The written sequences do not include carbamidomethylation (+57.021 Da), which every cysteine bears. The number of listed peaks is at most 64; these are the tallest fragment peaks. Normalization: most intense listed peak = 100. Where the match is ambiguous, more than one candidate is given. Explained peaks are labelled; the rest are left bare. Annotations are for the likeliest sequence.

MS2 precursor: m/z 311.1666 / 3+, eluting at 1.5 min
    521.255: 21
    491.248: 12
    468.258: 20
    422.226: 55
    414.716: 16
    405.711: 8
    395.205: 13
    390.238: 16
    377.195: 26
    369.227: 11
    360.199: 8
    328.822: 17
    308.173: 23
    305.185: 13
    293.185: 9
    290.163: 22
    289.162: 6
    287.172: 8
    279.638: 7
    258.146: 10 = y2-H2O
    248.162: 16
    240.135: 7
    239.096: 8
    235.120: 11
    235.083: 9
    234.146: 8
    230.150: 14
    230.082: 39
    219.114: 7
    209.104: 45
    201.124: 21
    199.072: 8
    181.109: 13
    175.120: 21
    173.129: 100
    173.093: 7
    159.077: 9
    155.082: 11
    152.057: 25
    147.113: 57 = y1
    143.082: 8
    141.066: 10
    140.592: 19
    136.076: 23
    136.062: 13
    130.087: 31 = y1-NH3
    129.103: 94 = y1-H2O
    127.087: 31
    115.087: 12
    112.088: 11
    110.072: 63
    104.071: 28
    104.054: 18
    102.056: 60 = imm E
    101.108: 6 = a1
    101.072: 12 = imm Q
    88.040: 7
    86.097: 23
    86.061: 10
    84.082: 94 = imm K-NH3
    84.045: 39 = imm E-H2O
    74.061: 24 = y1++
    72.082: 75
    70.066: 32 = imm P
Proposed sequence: KNSTQPEK
Probability correct: 25%

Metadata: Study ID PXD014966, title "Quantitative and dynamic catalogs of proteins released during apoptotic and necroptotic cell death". The analysed material came from Homo sapiens. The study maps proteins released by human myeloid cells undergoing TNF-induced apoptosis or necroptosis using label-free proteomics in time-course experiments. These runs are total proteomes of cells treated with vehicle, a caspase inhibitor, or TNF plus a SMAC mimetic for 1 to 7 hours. Proteins were digested with trypsin. Fragmentation mode: HCD.